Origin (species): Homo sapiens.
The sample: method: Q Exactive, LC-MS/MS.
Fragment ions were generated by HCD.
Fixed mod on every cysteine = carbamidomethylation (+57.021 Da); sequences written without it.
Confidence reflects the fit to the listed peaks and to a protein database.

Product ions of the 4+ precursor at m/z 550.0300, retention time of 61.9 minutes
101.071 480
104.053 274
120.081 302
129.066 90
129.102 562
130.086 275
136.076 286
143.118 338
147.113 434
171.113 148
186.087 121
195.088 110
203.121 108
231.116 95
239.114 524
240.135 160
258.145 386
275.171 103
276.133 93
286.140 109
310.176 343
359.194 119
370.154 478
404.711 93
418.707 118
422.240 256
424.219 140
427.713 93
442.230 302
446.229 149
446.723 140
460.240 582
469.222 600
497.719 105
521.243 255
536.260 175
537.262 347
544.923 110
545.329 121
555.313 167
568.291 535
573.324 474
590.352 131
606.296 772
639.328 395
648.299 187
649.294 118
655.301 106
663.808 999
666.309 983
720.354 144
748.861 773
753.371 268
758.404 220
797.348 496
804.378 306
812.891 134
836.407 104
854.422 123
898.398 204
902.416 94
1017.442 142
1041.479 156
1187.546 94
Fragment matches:
y1 147.113
y2 310.176
y8 1041.479
y8^2 521.243
y10^2 606.296
y11^2 663.808
y12^2 720.354
y13^2 748.861
y14^2 812.891
b2 258.145
b3 359.194
b4 460.240
b5 573.324
b7 758.404
y1-H2O 129.102
y1-NH3 130.086
y11-NH3^2 655.301
y14-NH3^2 804.378
b2-H2O 240.135
b4-H2O 442.230
b5-H2O 555.313
b15-NH3^2 836.407
a5 545.329
GL-CO internal 143.118
GL internal 171.113
QG internal 186.087
GLD internal 286.140
Q immonium 101.071
Y immonium 136.076
Sequences that fit:
- KETTIQGLDGLSERCAQYK (0.99)
Formula: C92H153N27O33S | Calculated mass: 2196.0845 Da | Error: +2.9 ppm | Intensity explained: 53% | From protein: Fructose-bisphosphate aldolase B (ALDOB, P05062) | Organism: Homo sapiens | Observed mass: 2196.091 Da | Stretches of unproven order: K1-E2, G10-L11, S12-Q17